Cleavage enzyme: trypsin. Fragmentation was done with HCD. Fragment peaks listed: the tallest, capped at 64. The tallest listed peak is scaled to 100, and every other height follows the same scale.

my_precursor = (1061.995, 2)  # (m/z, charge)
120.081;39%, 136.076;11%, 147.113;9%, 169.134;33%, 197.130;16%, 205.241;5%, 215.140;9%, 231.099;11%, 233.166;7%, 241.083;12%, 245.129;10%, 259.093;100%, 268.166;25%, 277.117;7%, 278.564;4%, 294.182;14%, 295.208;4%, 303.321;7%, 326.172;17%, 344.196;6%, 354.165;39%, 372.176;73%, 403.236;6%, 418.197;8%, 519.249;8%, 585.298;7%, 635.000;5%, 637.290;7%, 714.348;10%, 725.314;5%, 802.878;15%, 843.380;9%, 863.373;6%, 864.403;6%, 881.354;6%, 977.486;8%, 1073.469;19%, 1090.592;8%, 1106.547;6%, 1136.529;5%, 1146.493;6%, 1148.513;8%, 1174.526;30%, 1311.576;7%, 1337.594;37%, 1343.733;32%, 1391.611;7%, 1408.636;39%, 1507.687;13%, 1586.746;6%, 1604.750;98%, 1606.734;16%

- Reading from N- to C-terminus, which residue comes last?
  Lysine [K].

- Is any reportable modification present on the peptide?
  None to report.

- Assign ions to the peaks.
  147.113  y1
294.182  y2
585.298  y4
714.348  y5
843.380  y6
1073.469  y8
1174.526  y9
1337.594  y10
1408.636  y11
1507.687  y12
1604.750  y13
802.878  y13²⁺
259.093  b2
372.176  b3
519.249  b4
1586.746  y13-H2O
241.083  b2-H2O
354.165  b3-H2O
231.099  a2
169.134  internal PV-CO
197.130  internal PV
245.129  internal FP
268.166  internal PVA
344.196  internal FPV
120.081  imm(F)
136.076  imm(Y)

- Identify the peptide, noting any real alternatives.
  EELFPVAYTTEEEQYFK [confident, 99%]